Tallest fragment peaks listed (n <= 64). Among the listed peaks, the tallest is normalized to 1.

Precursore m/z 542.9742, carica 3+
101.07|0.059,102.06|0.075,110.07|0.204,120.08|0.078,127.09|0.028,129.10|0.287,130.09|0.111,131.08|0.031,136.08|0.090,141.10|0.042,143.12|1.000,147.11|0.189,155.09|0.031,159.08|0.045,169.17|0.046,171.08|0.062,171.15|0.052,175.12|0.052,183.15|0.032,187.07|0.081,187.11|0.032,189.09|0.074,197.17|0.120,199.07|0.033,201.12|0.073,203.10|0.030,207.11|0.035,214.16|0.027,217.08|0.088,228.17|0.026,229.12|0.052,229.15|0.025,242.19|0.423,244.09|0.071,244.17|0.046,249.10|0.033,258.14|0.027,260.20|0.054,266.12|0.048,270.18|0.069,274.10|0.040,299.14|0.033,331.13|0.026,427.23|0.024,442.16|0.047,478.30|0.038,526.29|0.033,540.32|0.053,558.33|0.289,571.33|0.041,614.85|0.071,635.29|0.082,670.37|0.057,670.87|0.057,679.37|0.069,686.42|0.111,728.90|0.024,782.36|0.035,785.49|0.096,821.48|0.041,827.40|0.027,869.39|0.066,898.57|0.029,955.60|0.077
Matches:
1) [+57.0215]-LVESGEGLVKPGGSLK (prob. 0.85)
2) anything else (prob. 0.15)
Chemical formula: C71H123N19O24
Precursor error: +1.2 ppm
Explained intensity: 72%
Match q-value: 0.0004
Neutral mass: 1625.901 Da
Residues whose order the peaks leave open: G5-E6, P11-S14
Marked peaks: 143.12: a1; 242.19: a2; 558.33: y6; 129.10: y1-H2O; 147.11: y1; 686.42: y7; 130.09: y1-NH3; 785.49: y8; 217.08: internal-ES; 187.07: internal-GE; 955.60: y10; 102.06: Imm-E; 189.09: internal-ES-CO; 201.12: internal-SL; 614.85: y13++; 244.09: internal-GEG; 679.37: y14++; 270.18: b2; 670.87: y14-H2O++ M+1; 670.37: y14-H2O++; 260.20: y2; 540.32: y6-H2O; 229.12: internal-VE; 159.08: internal-GE-CO; 571.33: y12++; 274.10: internal-ESG; 478.30: y10++; 299.14: internal-PGGS; 199.07: internal-ES-H2O; 526.29: b10-H2O++; 898.57: y9; 258.14: internal-GSL; 228.17: internal-VK; 331.13: internal-SGEG; 728.90: y15++

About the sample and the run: Protein cleavage by trypsin. Spectra were acquired by HCD fragmentation; the instrument was Q Exactive HF.